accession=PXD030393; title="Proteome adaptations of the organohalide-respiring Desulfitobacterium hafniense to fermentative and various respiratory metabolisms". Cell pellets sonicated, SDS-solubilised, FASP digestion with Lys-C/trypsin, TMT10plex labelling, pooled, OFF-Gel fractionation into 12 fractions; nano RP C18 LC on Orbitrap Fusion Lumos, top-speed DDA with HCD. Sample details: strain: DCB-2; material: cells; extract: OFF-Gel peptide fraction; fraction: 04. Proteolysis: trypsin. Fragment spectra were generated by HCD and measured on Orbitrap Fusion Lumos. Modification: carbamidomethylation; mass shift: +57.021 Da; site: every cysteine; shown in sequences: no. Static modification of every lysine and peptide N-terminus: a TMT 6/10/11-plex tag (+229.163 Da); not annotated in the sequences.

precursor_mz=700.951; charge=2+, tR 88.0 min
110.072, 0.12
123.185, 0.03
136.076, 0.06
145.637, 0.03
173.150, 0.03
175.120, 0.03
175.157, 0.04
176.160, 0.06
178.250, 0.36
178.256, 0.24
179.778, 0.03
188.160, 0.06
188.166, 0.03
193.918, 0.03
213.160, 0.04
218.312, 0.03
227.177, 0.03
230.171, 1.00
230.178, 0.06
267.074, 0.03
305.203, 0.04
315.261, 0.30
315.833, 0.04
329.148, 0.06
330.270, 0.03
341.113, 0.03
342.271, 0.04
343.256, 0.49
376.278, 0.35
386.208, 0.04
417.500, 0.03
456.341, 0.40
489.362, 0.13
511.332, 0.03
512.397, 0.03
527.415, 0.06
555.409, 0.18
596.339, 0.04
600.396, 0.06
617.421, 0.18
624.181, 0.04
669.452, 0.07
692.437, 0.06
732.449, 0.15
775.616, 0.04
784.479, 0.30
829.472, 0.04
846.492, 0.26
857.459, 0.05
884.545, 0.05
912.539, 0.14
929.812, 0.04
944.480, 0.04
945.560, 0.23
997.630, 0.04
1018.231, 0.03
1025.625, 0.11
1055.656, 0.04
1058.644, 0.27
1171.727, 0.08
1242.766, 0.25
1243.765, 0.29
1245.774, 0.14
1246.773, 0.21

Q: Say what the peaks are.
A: 376.278 is y_1 +K, 489.362 is y_2 +L, 617.421 is y_3 +Q, 732.449 is y_4 +D, 846.492 is y_5 +N, 945.560 is y_6 +V, 1058.644 is y_7 +L, 343.256 is b_1 +I, 456.341 is b_2 +L, 555.409 is b_3 +V, 669.452 is b_4 +N, 784.479 is b_5 +D, 912.539 is b_6 +Q, 1025.625 is b_7 +L, 600.396 is y_3-NH3, 829.472 is y_5-NH3, 315.261 is a_1, 527.415 is a_3, 884.545 is a_6, 997.630 is a_7, 692.437 is precursor-NH3++, 213.160 is internal-LV, 329.148 is internal-VND, 230.171 is tag ion

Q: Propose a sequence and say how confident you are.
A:
#1 ILVNDQLK	firm, 99%

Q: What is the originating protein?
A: 2,3-bisphosphoglycerate-independent phosphoglycerate mutase (gpmI, B8FXW0), residues 468 to 475.

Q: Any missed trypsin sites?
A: No site was missed.

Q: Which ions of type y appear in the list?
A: y1, y2, y3, y4, y5, y6 and y7.